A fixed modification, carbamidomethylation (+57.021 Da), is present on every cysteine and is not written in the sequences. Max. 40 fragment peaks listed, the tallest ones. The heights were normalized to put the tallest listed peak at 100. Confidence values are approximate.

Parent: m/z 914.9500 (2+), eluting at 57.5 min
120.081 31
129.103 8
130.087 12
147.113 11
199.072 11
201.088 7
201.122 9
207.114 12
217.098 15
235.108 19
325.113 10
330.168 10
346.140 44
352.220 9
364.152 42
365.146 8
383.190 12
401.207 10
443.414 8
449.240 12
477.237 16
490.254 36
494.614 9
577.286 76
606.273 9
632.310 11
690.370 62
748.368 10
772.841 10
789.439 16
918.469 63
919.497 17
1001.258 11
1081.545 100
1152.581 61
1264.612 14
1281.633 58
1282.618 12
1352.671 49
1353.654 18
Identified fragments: y1 +K (147.113), y4 +DEV (490.254), y5 +S (577.286), y6 +L (690.370), y7 +V (789.439), y9 +YE (1081.545), y10 +A (1152.581), y11 +E (1281.633), y12 +A (1352.671), b2 +FS (235.108), b3 +Q(deam) (364.152), b4 +L (477.237), y1-H2O (129.103), y1-NH3 (130.087), y11-NH3 (1264.612), y11-H2O^2 (632.310), b2-H2O (217.098), b3-H2O (346.140), a2 (207.114), a4 (449.240), AE internal (201.088), LS internal (201.122), SQ(deam)L internal (330.168), SQ(deam)LA internal (401.207), imm. F (120.081)
ID: FSQ(deam)LAEAYEVLSDEVK
How sure: 0.99
Other contenders: n/a
Modifications: deamidation on Q3; Molecular formula: C82H125N17O30; Monoisotopic mass: 1827.8778 Da; Error: +4.2 ppm; Intensity explained: 77%; Backbone bonds with an ion: 11 of 15; Protein match: DnaJ homolog subfamily A member 3, mitochondrial (DNAJA3, Q96EY1); Species: Homo sapiens; Observed mass: 1827.885 Da; Order not fixed by the main ion series: F1-S2, Y8-E9, D13-V15

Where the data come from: The sample was taken from Homo sapiens. The peptides come from proteins digested with trypsin. For these spectra the fragmentation method was HCD.